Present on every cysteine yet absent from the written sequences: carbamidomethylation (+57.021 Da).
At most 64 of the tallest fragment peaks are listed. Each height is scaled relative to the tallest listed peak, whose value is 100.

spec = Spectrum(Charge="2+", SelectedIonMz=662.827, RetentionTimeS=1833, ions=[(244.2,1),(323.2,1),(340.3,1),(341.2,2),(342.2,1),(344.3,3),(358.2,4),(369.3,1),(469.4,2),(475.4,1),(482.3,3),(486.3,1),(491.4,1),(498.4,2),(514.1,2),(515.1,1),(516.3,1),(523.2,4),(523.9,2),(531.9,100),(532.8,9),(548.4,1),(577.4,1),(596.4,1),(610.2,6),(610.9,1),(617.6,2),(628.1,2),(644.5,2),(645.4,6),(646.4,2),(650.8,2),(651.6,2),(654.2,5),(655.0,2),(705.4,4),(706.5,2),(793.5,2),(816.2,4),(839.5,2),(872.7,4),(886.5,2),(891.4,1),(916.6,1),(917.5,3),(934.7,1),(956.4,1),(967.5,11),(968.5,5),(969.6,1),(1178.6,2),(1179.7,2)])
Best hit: FDIRFCQPNK
Match confidence: 99%
Modifications: only the fixed ones; Calculated monoisotopic mass: 1323.6394 Da; Bonds covered: 3 of 9; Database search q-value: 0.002; Source protein: S-ribosylhomocysteine lyase (luxS, O34667); Position in protein: 36-45; Protein's organism: Bacillus subtilis; Measured neutral mass: 1323.639 Da; Order not fixed by the main ion series: F1-D2, I3-Q7, P8-N9
Annotated peaks: 531.9 (y8++); 967.5 (b7); 1178.6 (b9 +PN); 514.1 (b4-H2O); 968.5 (b7 13C); 1179.7 (b9 13C)

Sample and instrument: The sample was taken from Bacillus subtilis subsp. subtilis str. 168. It compares small protein enrichment on small-pore solid phase material, alternative proteases to trypsin (Lys-C, Arg-C, chymotrypsin) and a proteogenomic search database, and applies the protocol to cells grown under 14 conditions. Recorded for this sample: strain: 168 trp+; material: cells (intracellular proteins); extract: Lys-C digest; method: LTQ Orbitrap Elite, CID. Protease: trypsin. Spectra were acquired by CID fragmentation. MS2 resolution: low (0.5 m/z tolerance).